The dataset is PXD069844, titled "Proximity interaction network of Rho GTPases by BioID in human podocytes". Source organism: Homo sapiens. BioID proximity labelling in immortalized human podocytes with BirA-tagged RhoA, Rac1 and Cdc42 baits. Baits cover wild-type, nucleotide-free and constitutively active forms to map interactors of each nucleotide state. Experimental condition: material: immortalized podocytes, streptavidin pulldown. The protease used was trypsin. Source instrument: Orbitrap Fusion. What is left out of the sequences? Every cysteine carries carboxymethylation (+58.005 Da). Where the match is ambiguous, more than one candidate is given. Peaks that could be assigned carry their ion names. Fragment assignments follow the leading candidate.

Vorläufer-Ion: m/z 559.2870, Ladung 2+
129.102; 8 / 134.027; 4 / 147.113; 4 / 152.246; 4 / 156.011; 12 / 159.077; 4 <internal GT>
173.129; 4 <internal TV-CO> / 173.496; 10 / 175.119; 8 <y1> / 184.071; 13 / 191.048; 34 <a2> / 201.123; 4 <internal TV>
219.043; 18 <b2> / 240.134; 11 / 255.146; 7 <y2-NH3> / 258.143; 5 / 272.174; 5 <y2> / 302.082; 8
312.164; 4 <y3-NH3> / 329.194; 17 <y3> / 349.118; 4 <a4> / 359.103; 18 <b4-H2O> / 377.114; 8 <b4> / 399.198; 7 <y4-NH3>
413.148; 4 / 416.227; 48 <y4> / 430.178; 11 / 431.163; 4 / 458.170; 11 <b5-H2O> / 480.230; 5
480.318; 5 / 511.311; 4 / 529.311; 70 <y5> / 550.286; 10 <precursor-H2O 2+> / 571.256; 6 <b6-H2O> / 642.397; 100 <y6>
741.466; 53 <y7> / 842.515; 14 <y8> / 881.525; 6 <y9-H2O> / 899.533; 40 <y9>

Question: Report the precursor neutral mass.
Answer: It is 1116.559 Da, since (m/z − 1.00728) × 2 gives that value.

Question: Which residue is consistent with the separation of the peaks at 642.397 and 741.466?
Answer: The residue matching the gap of 99.069 is valine (V), residue mass 99.068.

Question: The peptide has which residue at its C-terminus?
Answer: Arginine, i.e. R.

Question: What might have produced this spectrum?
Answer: GCGTVLLSGPR (prob. 0.99)

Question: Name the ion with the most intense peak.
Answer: m/z 642.397 is labelled y6, which refers to the last 6 residues (LLSGPR), charge 1+.

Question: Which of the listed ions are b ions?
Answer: b2 and b4.